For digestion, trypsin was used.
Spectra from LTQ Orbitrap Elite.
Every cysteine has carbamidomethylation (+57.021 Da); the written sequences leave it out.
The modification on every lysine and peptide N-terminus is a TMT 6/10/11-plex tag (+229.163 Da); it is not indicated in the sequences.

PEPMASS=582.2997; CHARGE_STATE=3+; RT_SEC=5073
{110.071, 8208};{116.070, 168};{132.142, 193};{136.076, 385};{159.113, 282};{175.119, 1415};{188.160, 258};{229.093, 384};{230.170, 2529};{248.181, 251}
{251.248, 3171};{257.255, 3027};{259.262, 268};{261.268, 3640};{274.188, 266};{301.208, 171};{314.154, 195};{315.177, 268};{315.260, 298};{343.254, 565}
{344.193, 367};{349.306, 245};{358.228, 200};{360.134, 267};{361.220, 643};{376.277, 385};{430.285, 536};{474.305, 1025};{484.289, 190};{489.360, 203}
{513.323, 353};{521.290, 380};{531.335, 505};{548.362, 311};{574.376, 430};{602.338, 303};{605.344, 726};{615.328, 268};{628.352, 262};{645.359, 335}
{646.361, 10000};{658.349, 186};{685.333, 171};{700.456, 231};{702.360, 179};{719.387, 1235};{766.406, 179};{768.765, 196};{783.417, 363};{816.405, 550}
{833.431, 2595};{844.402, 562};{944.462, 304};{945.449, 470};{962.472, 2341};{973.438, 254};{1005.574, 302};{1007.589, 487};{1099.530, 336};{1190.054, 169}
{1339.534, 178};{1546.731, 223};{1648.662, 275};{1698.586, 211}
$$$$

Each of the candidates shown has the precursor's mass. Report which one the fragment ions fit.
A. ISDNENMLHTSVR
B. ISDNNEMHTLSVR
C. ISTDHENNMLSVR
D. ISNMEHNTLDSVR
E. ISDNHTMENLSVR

C - ISTDHENNMLSVR. In terms of matched b and y ions, the counts are 5 for A, 6 for B, 14 for C, 5 for D and 6 for E.

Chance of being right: 0.99
Fragment annotation:
175.119	y_1
274.188	y_2
361.220	y_3
474.305	y_4
605.344	y_5
719.387	y_6
833.431	y_7
962.472	y_8
1099.530	y_9
343.254	b_1
430.285	b_2
531.335	b_3
646.361	b_4
783.417	b_5
344.193	y_3-NH3
702.360	y_6-NH3
816.405	y_7-NH3
944.462	y_8-H2O
945.449	y_8-NH3
513.323	b_3-H2O
628.352	b_4-H2O
315.260	a_1
229.093	int. NN
360.134	int. NNM
110.071	immonium H
230.170	whole tag